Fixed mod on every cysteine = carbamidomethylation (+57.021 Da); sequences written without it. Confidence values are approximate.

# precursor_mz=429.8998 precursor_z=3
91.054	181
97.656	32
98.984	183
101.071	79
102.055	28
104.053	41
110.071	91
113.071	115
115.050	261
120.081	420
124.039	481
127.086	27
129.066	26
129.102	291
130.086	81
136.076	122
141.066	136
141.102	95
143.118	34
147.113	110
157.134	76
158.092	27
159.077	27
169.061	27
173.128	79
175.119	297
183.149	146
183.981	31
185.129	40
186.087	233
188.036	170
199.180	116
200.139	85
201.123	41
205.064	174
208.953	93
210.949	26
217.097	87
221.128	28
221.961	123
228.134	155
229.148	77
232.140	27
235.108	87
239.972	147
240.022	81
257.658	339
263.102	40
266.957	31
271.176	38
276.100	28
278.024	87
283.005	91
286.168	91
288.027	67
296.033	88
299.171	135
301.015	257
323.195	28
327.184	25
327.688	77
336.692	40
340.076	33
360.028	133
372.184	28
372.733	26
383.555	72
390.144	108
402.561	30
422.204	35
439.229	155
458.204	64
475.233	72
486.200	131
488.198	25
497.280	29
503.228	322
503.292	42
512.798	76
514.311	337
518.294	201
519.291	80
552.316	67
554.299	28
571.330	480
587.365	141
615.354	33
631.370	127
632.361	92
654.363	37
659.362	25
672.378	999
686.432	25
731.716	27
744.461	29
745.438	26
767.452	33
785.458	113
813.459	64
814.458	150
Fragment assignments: 175.119 is y1 +R, 514.311 is y3 +PK(gg), 257.658 is y3^2, 571.330 is y4 +G, 286.168 is y4^2, 672.378 is y5 +T, 336.692 is y5^2, 785.458 is y6 +L, 205.064 is b2 +GM(ox), 276.100 is b3 +A, 390.144 is b4 +N, 503.228 is b5 +L, 158.092 is y1-NH3, 497.280 is y3-NH3, 554.299 is y4-NH3, 654.363 is y5-H2O, 327.688 is y5-H2O^2, 767.452 is y6-H2O, 141.066 is b2-CH4SO, 439.229 is b5-CH4SO, 486.200 is b5-NH3, 552.316 is b6-CH4SO, 475.233 is a5, 299.171 is ANL internal, 104.053 is M immonium
Candidate: GM(ox)ANLLTGPK(gg)R (prob. 0.99)
Chemical formula: C53H94N18O17S | Theoretical neutral mass: 1286.6765 Da | Explained intensity: 38% | Protein match: Synaptic vesicle membrane protein VAT-1 homolog (Vat1, Q62465) | Cleavage: one end was not made by the enzyme

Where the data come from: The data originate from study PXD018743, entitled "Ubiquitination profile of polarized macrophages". Sample species: Mus musculus. The sample: material: macrophages; treatment: vehicle (PBS); extract: K-ε-GG ubiquitin remnant peptide enrichment. The digesting enzyme was trypsin. Setup: Q Exactive, HCD.